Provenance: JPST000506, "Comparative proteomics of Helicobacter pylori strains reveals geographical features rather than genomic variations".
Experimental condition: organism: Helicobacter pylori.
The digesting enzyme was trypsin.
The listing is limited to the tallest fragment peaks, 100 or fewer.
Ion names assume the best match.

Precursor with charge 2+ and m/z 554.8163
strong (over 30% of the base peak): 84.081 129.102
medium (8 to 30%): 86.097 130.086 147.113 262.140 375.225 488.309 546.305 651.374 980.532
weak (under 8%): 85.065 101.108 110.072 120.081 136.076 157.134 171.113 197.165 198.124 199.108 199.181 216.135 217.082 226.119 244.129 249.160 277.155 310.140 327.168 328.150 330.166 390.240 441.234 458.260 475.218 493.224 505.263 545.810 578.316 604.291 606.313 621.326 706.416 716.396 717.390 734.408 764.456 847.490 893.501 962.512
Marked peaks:
84.081 → immonium K-NH3
86.097 → immonium L/I
101.108 → a1+
129.102 → y1-H2O+
130.086 → y1-NH3+
136.076 → immonium Y
147.113 → y1+
198.124 → b2-H2O+
199.108 → b2-NH3+
216.135 → b2+
217.082 → SE internal
244.129 → y2-H2O+
249.160 → LY-CO internal
262.140 → y2+
277.155 → LY internal
327.168 → b3-H2O+
328.150 → b3-NH3+
330.166 → SEL internal
375.225 → y3+
390.240 → LYL internal
441.234 → b4-NH3+
458.260 → b4+
488.309 → y4+
505.263 → YLLD internal
545.810 → p-H2O++
546.305 → p-NH3++
604.291 → b5-NH3+
621.326 → b5+
651.374 → y5+
706.416 → a6+
716.396 → b6-H2O+
717.390 → b6-NH3+
734.408 → b6+
764.456 → y6+
847.490 → b7+
893.501 → y7+
962.512 → b8+
980.532 → y8+
Best hit: KSELYLLDK (almost certain, 99%)
Modified residues: none
Formula: C51H85N11O16
Error: +0.4 ppm
Neutral mass: 1107.618 Da